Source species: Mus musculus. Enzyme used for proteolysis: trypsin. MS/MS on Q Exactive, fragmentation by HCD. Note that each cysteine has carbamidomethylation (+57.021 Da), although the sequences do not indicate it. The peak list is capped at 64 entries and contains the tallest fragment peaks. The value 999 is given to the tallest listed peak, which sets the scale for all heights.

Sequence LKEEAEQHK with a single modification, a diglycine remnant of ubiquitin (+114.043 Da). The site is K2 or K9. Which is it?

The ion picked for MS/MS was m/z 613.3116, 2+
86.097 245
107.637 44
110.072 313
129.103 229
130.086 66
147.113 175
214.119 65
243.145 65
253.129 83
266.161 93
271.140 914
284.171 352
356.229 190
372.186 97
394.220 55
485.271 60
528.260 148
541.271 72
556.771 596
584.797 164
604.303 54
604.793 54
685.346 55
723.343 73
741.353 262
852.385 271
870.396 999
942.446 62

The modification is located at K2, i.e. LK(gg)EEAEQHK. Looking at y4++ at 271.140, y2 at 284.171 and y7 at 870.396, the match is with K2, not with K9.

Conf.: confident
Fragment ions: y1 (147.113), y2 (284.171), y4 (541.271), y4++ (271.140), y6 (741.353), y7 (870.396), y8++ (556.771), b2 (356.229), b3 (485.271), b5 (685.346), b7 (942.446), y1-H2O (129.103), y1-NH3 (130.086), y2-H2O (266.161), y3-H2O (394.220), y6-H2O (723.343), y7-H2O (852.385), parent-H2O++ (604.303), parent-NH3++ (604.793), internal-K(gg)E (372.186), imm L/I (86.097), imm H (110.072)